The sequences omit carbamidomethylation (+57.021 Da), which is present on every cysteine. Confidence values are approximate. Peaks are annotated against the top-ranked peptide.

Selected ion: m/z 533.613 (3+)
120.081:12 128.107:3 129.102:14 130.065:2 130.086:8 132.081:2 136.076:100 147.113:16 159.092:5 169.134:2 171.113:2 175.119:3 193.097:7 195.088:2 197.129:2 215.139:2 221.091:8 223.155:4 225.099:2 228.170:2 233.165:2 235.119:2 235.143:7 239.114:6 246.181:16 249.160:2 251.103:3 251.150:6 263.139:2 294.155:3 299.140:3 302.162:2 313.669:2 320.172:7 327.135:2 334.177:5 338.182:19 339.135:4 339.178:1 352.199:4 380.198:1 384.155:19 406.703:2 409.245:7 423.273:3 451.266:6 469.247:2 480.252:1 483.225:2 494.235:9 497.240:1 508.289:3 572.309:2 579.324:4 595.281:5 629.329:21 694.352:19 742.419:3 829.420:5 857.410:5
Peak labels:
147.113	y1 +K
246.181	y2 +V
409.245	y3 +Y
572.309	y4 +Y
629.329	y5 +G
742.419	y6 +L
338.182	b3 +VTH
451.266	b4 +L
508.289	b5 +G
579.324	b6 +A
694.352	b7 +D
857.410	b8 +Y
129.102	y1-18
130.086	y1-17
228.170	y2-18
320.172	b3-18
423.273	a4
829.420	a8
171.113	internal LG
193.097	internal GY-28
221.091	internal GY
223.155	internal HL-28
235.143	internal YV-28
239.114	internal TH
251.150	internal HL
263.139	internal YV
299.140	internal YY-28
327.135	internal YY
334.177	internal YLG
352.199	internal THL
384.155	internal GYY
483.225	internal GYYV
497.240	internal YLGY
136.076	immonium Y
Proposed peptide: VTHLGADYLGYYVK (confident, 99%)
Formula: C76H111N17O21
Calculated mass: 1597.8140 Da
Bonds covered: 11 of 13
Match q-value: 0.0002
Source protein: Uncharacterized protein (TDE_2708, Q73J68)
Residues: 1397-1410
Organism: Treponema denticola
Neutral mass: 1597.817 Da
Order not shown by the fragments: V1-H3

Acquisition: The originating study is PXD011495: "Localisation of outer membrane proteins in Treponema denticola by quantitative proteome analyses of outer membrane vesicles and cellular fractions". Sample: Treponema denticola ATCC 35405. Digestion protease: trypsin. Data were collected on Q Exactive.